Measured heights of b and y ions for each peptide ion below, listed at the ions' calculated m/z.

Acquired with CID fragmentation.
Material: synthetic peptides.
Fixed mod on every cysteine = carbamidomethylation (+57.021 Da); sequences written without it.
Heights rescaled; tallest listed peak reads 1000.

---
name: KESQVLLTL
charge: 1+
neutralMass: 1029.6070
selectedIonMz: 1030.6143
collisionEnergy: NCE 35
Mz: [345.177,346.234,459.318,473.235,558.386,572.304,685.388,773.477,798.472,899.520,902.519]
RelativeIntensity: [8,3,2,35,8,141,311,6,1000,827,5]
assignment: ["b3","y3","y4","b4","y5","b5","b6","y7","b7","b8","y8"]

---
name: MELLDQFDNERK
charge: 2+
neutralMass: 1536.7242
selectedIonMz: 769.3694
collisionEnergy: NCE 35
Mz: [261.090,303.214,374.174,432.257,468.730,487.258,526.244,546.299,582.786,602.285,639.328,661.326,696.317,703.849,730.344,808.395,877.412,936.453,992.439,1051.480,1106.482,1164.564,1235.525,1277.648,1391.626,1406.691]
RelativeIntensity: [312,179,457,41,83,99,122,777,247,324,1000,343,35,152,110,439,84,934,298,833,15,270,119,146,85,12]
assignment: ["b2","y2","b3","y3","y7^2","b4","y8^2","y4","y9^2","b5","y10^2","y5","b11^2","y11^2","b6","y6","b7","y7","b8","y8","b9","y9","b10","y10","b11","y11"]

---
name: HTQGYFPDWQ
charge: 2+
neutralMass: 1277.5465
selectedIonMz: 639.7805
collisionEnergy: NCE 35
Mz: [239.114,294.132,333.156,367.172,416.193,424.194,448.183,473.706,545.235,566.746,587.257,692.304,734.326,831.378,855.367,912.389,946.405,1040.447,1132.485,1141.495]
RelativeIntensity: [4,9,72,7,4,7,11,4,891,186,444,381,1000,16,8,13,146,4,284,1]
assignment: ["b2","b5^2","y2","b3","b7^2","b4","y3","b8^2","y4","b9^2","b5","y5","b6","b7","y6","y7","b8","y8","b9","y9"]

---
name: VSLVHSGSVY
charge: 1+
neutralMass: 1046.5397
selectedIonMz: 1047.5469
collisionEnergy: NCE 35
Mz: [300.192,368.182,399.260,425.203,512.235,536.319,623.351,649.294,680.373,748.362,767.405,861.446,866.473,948.479]
RelativeIntensity: [2,2,9,3,13,302,208,528,188,112,374,69,1000,29]
assignment: ["b3","y3","b4","y4","y5","b5","b6","y6","b7","y7","b8","y8","b9","y9"]